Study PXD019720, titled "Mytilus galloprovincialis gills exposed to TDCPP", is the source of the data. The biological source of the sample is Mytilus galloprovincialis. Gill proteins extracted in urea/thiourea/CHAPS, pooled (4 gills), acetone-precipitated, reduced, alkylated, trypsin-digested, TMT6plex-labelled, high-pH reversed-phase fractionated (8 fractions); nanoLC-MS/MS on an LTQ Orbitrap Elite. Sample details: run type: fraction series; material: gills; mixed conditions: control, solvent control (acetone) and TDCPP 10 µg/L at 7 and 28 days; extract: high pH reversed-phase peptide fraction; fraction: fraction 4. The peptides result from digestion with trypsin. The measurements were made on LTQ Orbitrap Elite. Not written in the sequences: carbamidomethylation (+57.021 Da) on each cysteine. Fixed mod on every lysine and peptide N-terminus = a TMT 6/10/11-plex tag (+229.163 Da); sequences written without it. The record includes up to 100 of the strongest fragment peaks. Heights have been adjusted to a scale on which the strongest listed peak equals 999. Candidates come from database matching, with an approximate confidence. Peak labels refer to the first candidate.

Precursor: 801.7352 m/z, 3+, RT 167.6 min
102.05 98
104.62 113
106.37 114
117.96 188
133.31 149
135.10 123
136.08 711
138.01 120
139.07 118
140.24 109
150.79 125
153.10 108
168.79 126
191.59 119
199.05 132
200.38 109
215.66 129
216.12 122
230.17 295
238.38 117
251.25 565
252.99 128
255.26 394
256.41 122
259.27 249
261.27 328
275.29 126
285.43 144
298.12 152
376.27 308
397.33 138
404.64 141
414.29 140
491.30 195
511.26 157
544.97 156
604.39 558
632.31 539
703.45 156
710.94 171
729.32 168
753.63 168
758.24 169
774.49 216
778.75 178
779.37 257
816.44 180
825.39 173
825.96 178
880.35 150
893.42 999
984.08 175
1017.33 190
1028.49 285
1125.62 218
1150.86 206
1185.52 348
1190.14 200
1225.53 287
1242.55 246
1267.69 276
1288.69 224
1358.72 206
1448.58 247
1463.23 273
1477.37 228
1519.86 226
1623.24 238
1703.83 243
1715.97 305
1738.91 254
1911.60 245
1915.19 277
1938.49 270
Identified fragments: 376.27 = y1 | 491.30 = y2 | 604.39 = y3 | 703.45 = y4 | 774.49 = y5 | 632.31 = b4 | 779.37 = b5 | 893.42 = b6 | 1185.52 = b8 | 1242.55 = b9 | 1225.53 = b9-NH3 | 136.08 = immonium Y | 230.17 = cleaved tag
Putative peptide: EGTDFNYEGCINAVIDK (prob. 99%)
Modifications: only the fixed ones
Formula: C99[13C]8H165N23[15N]2O35S
Calculated mass: 2402.1830 Da
Explained intensity: 31%
Bond coverage: 10 of 16
From protein: Uncharacterized protein (MGAL_10B077028, A0A8B6EEE8)